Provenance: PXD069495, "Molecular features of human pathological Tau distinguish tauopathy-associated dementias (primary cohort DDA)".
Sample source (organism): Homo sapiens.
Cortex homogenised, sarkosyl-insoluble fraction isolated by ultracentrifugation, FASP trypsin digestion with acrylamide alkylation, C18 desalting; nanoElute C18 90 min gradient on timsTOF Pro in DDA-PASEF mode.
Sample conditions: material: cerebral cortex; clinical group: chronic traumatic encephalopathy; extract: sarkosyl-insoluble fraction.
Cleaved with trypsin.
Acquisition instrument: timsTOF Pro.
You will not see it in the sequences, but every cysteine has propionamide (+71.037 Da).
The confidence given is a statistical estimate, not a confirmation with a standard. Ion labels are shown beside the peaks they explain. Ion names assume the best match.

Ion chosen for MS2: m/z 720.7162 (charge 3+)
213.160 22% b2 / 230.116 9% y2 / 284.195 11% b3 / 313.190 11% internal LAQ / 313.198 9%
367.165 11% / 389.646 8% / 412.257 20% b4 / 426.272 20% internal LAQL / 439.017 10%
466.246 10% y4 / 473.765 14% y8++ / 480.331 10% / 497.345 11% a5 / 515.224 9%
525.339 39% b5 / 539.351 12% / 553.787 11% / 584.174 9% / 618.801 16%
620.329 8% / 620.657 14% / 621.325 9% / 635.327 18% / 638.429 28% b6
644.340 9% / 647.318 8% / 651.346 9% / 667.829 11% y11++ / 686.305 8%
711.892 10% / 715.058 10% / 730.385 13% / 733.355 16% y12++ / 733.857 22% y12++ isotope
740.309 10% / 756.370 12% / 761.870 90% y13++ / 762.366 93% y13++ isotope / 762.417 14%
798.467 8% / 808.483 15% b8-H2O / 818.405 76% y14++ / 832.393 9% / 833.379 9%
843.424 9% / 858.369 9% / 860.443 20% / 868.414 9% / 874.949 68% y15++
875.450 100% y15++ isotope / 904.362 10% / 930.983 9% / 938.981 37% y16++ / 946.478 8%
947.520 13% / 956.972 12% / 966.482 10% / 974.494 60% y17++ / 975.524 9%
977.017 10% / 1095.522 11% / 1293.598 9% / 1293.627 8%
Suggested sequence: VLAQLLGMVCDVRPQVHPN
Posterior probability: 0.99
Mods: only the fixed ones | Theoretical neutral mass: 2159.1343 Da | Mass error: -3.5 ppm | Share of listed intensity explained: 64% | Source protein: V-type proton ATPase subunit G 2 (ATP6V1G2, O95670)